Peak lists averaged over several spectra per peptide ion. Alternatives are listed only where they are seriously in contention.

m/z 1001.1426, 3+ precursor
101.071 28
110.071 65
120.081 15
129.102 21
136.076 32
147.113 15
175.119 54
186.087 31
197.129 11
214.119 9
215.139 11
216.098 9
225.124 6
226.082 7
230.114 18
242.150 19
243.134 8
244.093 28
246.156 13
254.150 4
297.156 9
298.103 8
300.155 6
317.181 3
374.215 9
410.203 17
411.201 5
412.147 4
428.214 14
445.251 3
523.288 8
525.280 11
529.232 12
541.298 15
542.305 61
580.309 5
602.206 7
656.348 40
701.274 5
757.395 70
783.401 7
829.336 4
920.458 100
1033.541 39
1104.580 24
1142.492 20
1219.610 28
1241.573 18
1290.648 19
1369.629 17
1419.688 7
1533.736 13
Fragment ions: 175.119 (y1), 246.156 (y2), 374.215 (y3), 445.251 (y4), 542.305 (y5), 656.348 (y6), 757.395 (y7), 920.458 (y8), 1033.541 (y9), 1104.580 (y10), 1219.610 (y11), 1290.648 (y12), 1419.688 (y13), 1533.736 (y14), 243.134 (b2), 300.155 (b3), 428.214 (b4), 541.298 (b5), 783.401 (b8), 1142.492 (b11), 1241.573 (b12), 1369.629 (b13), 525.280 (y5-NH3), 225.124 (b2-H2O), 410.203 (b4-H2O), 523.288 (b5-H2O), 580.309 (b6-H2O), 215.139 (a2), 186.087 (GQ internal), 214.119 (VN internal), 216.098 (TN internal), 226.082 (NE-H2O internal), 242.150 (QL internal), 244.093 (NE internal), 297.156 (PAQ internal), 411.201 (NPAQ internal), 101.071 (immonium Q), 136.076 (immonium Y)
Top hit: ELGQLGGQEDDVQVNEADALYTNPAQAR (very strong, 99%)
Mods: none; Chemical formula: C125H197N37O49; Theoretical neutral mass: 3000.4061 Da; Bonds covered: 22 of 27; Protein: D-tagatose-1,6-bisphosphate aldolase subunit GatY (gatY, P0C8J6); Residues: 134-161; Organism: Escherichia coli; Stretches of unproven order: E1-L2, G6-Q8, E9-D11

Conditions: Species sampled: Escherichia coli. The data were collected using HCD fragmentation.